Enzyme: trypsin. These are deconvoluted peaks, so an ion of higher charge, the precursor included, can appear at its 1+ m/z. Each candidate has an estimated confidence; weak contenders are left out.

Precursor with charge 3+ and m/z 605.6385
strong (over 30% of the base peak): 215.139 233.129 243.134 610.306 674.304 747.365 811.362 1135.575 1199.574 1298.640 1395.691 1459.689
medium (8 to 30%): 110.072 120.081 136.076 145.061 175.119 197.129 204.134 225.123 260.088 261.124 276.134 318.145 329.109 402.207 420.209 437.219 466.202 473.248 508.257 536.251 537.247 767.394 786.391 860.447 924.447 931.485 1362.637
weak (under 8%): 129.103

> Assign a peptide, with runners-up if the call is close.
#1 ELLPYGFAIHHAGM(ox)SR [99%]

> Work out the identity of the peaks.
215.139 -> a2; 243.134 -> b2; 233.129 -> internal PY-CO; 674.304 -> y6; 1459.689 -> y13; 811.362 -> y7; 747.365 -> y7-CH4SO; 1135.575 -> y11-CH4SO; 1395.691 -> y13-CH4SO; 610.306 -> y6-CH4SO; 1199.574 -> y11; 1298.640 -> y12-CH4SO; 1362.637 -> y12; 110.072 -> imm(H); 537.247 -> y5; 225.123 -> b2-H2O; 175.119 -> y1; 473.248 -> y5-CH4SO; 136.076 -> imm(Y); 318.145 -> internal PYG; 261.124 -> internal PY; 120.081 -> imm(F); 536.251 -> internal PYGFA; 860.447 -> y8-CH4SO; 924.447 -> y8; 276.134 -> internal GFA; 931.485 -> y9-CH4SO; 402.207 -> y4-CH4SO

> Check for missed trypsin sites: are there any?
Missed cleavages: none.

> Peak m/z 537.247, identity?
The peak at m/z 537.247 is the ion y5, which here means the last 5 residues (AGMSR), charge 1+.

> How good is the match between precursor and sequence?
From the calculated m/z, 605.6384, an error of +0.2 ppm follows.